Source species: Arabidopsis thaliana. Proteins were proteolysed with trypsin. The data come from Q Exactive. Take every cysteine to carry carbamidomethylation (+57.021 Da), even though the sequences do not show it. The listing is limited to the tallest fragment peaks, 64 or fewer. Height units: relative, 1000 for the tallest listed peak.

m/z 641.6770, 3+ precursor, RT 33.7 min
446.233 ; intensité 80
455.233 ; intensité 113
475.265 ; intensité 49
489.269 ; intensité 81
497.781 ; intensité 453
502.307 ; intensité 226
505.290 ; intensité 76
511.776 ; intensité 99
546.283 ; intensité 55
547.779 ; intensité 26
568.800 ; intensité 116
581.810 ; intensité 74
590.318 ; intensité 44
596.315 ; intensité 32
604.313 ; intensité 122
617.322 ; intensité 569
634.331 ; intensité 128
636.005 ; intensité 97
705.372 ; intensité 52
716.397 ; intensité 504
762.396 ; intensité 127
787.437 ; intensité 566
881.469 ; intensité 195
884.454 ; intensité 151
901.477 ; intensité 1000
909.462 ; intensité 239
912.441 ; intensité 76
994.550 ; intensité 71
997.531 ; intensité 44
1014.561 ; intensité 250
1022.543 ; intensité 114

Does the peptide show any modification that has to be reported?
None.

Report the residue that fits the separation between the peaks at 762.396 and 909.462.
The separation is 147.066, consistent with phenylalanine (F) at residue mass 147.068.

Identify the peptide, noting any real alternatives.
{"RGYKEAGFLNAVDEVVR": 0.99}

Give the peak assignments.
y4: 502.307
y5: 617.322
y6: 716.397
y7: 787.437
y8: 901.477
y9: 1014.561
b4: 505.290
b5: 634.331
b6: 705.372
b7: 762.396
b8: 909.462
b8^2: 455.233
b9: 1022.543
b9^2: 511.776
b10^2: 568.800
b11^2: 604.313
y8-NH3: 884.454
y9-NH3: 997.531
b8-H2O^2: 446.233
a8: 881.469
a9: 994.550
prec-NH3^3: 636.005